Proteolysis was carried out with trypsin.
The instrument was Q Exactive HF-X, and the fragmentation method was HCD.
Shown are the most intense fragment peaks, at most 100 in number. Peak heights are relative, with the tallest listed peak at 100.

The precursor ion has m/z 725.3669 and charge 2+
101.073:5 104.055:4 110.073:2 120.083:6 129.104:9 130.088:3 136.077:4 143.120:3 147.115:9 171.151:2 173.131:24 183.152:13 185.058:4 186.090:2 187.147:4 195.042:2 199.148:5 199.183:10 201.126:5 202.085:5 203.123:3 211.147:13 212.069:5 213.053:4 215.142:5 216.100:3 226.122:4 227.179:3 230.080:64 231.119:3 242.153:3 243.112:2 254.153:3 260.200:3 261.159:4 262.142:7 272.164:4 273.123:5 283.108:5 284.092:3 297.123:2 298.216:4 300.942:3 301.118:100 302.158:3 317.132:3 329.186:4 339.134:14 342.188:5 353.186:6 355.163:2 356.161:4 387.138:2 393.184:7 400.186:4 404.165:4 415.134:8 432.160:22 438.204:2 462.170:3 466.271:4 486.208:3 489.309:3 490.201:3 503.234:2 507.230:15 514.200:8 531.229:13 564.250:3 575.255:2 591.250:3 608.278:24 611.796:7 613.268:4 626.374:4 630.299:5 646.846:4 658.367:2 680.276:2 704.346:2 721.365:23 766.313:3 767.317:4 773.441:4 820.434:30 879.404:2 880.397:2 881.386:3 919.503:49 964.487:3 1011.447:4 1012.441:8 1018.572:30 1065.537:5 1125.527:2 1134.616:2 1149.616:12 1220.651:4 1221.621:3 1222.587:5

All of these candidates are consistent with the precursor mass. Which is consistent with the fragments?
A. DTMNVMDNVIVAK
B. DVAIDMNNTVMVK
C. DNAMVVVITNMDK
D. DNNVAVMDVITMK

Selected: C, DNAMVVVITNMDK. Matched b and y ions: 2 for A, 1 for B, 16 for C and 3 for D.

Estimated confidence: secure
Fragment annotation:
147.115  y1
262.142  y2
393.184  y3
507.230  y4
608.278  y5
721.365  y6
820.434  y7
919.503  y8
1018.572  y9
1149.616  y10
1220.651  y11
230.080  b2
301.118  b3
432.160  b4
531.229  b5
630.299  b6
129.104  y1-18
130.088  y1-17
490.201  y4-17
591.250  y5-17
212.069  b2-18
213.053  b2-17
283.108  b3-18
284.092  b3-17
415.134  b4-17
514.200  b5-17
613.268  b6-17
202.085  a2
273.123  a3
404.165  a4
503.234  a5
171.151  internal VV-28
186.090  internal NA
187.147  internal IT-28
199.148  internal VV
203.123  internal MV-28
215.142  internal IT
216.100  internal TN
231.119  internal MV
298.216  internal VVV
302.158  internal AMV
317.132  internal NAM
329.186  internal ITN
462.170  internal TNMD
104.055  immonium M